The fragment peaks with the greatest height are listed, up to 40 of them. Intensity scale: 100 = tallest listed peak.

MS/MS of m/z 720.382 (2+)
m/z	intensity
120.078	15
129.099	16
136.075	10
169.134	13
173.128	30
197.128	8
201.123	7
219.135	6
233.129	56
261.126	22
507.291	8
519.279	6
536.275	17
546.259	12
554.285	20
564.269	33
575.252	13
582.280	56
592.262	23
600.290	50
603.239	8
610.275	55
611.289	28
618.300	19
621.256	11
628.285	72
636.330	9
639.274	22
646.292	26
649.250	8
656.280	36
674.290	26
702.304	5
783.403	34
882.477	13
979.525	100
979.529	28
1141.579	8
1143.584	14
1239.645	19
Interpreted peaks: y5 = 507.291 | y6 = 636.330 | y7 = 783.403 | y8 = 882.477 | y9 = 979.525 | y11 = 1239.645 | b2 = 201.123 | a2 = 173.128 | imm. F = 120.078 | imm. Y = 136.075
Proposed peptides:
#1 SIPYPVFEFGGVK	99%
PTMs: none
Molecular formula: C71H102N14O18
Monoisotopic mass: 1438.7497 Da
Cleavages seen: 6 of 12
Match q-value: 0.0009
Measured neutral mass: 1438.749 Da
Order not fixed by the main ion series: S1-I2, P3-Y4, F9-K13

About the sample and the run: The sample was digested using trypsin.